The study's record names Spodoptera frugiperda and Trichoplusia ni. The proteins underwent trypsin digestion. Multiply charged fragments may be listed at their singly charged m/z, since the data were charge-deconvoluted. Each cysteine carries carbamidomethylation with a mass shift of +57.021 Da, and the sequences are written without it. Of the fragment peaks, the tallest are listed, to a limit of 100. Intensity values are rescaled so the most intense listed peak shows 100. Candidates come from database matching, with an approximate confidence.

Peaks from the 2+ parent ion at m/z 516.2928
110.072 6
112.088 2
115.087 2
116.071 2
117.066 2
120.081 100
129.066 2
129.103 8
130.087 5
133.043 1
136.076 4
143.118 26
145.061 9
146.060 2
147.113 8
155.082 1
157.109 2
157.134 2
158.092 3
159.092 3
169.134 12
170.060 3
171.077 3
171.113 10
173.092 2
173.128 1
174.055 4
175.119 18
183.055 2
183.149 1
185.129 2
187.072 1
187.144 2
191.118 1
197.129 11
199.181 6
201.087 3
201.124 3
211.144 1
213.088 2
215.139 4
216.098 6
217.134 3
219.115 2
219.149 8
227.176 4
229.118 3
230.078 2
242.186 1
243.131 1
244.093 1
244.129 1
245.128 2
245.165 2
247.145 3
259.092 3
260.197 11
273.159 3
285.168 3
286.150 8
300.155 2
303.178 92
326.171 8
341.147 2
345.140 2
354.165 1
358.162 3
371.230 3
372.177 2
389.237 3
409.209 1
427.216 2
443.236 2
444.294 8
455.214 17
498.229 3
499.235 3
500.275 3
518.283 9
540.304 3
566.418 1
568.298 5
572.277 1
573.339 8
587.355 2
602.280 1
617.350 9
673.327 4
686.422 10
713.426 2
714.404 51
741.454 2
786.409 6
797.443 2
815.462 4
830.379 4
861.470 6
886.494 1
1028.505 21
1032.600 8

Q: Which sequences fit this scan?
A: GLFPVEELK (confidence 99%)

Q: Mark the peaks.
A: 147.113 is y1 | 260.197 is y2 | 389.237 is y3 | 518.283 is y4 | 617.350 is y5 | 714.404 is y6 | 861.470 is y7 | 171.113 is b2 | 129.103 is y1-H2O | 130.087 is y1-NH3 | 242.186 is y2-H2O | 371.230 is y3-H2O | 500.275 is y4-H2O | 143.118 is a2 | 326.171 is internal PVE | 354.165 is internal EEL-H2O | 358.162 is internal VEE | 372.177 is internal EEL | 455.214 is internal PVEE | 568.298 is internal PVEEL | 120.081 is immonium F

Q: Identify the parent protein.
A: transketolase (LOC118277790, A0A9R0EQN3, Spodoptera frugiperda), residues 87 to 95 (shared; other genes: 3).